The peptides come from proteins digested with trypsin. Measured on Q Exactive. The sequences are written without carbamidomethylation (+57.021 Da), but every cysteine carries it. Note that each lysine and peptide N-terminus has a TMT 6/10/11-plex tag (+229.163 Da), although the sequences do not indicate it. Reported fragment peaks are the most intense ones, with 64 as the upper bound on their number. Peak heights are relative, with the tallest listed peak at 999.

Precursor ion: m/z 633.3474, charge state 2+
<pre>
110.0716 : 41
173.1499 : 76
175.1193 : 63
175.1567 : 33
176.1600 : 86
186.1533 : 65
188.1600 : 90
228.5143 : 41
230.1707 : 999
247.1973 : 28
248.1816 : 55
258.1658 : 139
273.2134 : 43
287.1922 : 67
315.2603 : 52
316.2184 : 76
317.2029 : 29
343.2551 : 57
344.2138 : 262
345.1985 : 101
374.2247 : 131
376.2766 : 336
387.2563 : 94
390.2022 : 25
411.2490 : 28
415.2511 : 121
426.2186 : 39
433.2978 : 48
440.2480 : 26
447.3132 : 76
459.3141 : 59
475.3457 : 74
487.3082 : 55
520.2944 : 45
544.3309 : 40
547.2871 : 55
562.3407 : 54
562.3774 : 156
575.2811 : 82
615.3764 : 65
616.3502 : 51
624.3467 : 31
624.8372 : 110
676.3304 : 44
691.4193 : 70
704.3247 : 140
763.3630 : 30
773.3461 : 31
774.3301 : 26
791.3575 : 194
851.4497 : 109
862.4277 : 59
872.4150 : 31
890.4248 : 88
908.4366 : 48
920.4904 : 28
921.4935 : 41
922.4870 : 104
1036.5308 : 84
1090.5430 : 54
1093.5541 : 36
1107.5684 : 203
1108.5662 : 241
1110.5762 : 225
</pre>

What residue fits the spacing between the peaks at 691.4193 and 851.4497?
The spacing comes out at 160.0304. That corresponds to cysteine (C) with carbamidomethylation, residue mass 160.0306.

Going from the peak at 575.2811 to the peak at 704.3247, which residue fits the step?
The separation is 129.0436, consistent with glutamate (E) at residue mass 129.0426.

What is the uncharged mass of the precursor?
Taking the proton mass 1.00728 off the m/z and then multiplying by 2 gives 1264.680 Da.

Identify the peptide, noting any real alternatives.
* NACESVK (near certain, 99%)

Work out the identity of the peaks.
* 230.1707 = tag ion
* 316.2184 = a1
* 344.2138 = b1
* 376.2766 = y1
* 387.2563 = a2
* 415.2511 = b2
* 475.3457 = y2
* 547.2871 = a3
* 562.3774 = y3
* 575.2811 = b3
* 624.3467 = precursor-18(2+)
* 624.8372 = precursor-17(2+)
* 676.3304 = a4
* 691.4193 = y4
* 704.3247 = b4
* 763.3630 = a5
* 773.3461 = b5-18
* 774.3301 = b5-17
* 791.3575 = b5
* 851.4497 = y5
* 862.4277 = a6
* 872.4150 = b6-18
* 890.4248 = b6
* 922.4870 = y6

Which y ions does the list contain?
y1, y2, y3, y4, y5 and y6.

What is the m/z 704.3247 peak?
m/z 704.3247, ion b4, the first 4 residues (NACE), charge 1+.

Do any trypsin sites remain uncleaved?
No missed sites.